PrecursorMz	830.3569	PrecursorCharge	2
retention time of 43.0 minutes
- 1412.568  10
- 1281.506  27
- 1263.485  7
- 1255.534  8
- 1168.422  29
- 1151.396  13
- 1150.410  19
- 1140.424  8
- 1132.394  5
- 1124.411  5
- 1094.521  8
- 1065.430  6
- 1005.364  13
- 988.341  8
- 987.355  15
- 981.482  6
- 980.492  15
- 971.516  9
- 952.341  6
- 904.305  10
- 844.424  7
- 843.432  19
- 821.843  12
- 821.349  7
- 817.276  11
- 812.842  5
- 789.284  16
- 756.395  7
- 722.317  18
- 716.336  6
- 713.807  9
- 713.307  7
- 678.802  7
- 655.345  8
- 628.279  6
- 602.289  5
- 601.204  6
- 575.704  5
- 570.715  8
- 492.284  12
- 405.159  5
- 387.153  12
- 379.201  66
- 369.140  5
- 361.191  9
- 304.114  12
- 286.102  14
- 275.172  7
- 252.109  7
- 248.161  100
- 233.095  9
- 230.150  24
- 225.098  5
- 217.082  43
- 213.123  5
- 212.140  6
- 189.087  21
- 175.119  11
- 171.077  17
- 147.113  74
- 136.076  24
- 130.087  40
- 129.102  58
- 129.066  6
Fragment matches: {"y1": 147.113, "y2": 248.161, "y3": 379.201, "y4": 492.284, "y5": 655.345, "y6": 756.395, "y7": 843.432, "y8": 980.492, "y10": 1255.534, "y10(2+)": 628.279, "y11(2+)": 678.802, "y12(2+)": 722.317, "b2": 217.082, "b3": 304.114, "b4": 405.159, "b7": 817.276, "b8": 904.305, "b9": 1005.364, "b10": 1168.422, "b11": 1281.506, "b12": 1412.568, "y1-H2O": 129.102, "y1-NH3": 130.087, "y2-H2O": 230.150, "y3-H2O": 361.191, "y12-H2O(2+)": 713.307, "y12-NH3(2+)": 713.807, "b3-H2O": 286.102, "b4-H2O": 387.153, "b9-H2O": 987.355, "b9-NH3": 988.341, "b10-H2O": 1150.410, "b10-NH3": 1151.396, "b10-H2O(2+)": 575.704, "b11-H2O": 1263.485, "a2": 189.087, "a7": 789.284, "a10": 1140.424, "parent-H2O(2+)": 821.349, "parent-NH3(2+)": 821.843, "internal-HS": 225.098, "internal-MT": 233.095, "immonium Y": 136.076}
Putative peptide: TDSTC[+57.0215]N[+0.9840]HSTYIMTK [99%]
Molecular formula: C67H106N18O27S2; Monoisotopic mass: 1658.6916 Da; Mass error: +4.6 ppm; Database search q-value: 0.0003; Protein: UPF0375 protein ule-4 (ule-4, O62053); Residues: 53-66; Organism: Caenorhabditis elegans

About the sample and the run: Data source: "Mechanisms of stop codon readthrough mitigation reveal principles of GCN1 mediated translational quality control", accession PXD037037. Species in the dataset: Caenorhabditis elegans and Homo sapiens. The peptides come from proteins digested with trypsin. Acquisition details: instrument Q Exactive HF, fragmentation HCD.